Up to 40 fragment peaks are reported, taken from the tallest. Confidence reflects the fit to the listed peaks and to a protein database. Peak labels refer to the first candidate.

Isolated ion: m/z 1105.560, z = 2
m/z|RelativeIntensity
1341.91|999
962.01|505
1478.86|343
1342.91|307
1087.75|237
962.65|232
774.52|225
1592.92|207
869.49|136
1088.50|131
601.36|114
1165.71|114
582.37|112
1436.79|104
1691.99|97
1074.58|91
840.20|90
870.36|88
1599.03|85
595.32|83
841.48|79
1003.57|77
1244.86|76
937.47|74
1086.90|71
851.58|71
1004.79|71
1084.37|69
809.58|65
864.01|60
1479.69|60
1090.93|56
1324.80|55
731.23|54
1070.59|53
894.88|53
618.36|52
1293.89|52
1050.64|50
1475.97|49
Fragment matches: 774.52 is y8, 1003.57 is y10, 1074.58 is y11, 1244.86 is y13, 1341.91 is y14, 1478.86 is y15, 840.20 is y17++, 869.49 is b7, 1436.79 is b13, 1324.80 is y14-NH3, 601.36 is b5-H2O, 851.58 is b7-H2O, 1691.99 is b16-H2O, 841.48 is a7, 962.01 is y19++ or b19++, 870.36 is b7 13C, 1342.91 is y14 13C, 1479.69 is y15 13C
Proposed peptide: (cam)-TEPFSLHPGLANDSVSGGVIR, 35% or none of these, 65%

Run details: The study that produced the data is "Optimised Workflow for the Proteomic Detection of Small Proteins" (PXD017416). Species: Bacillus subtilis subsp. subtilis str. 168. The digesting enzyme was trypsin. Fragmentation mode: CID. Fragment tolerance: 0.5 m/z.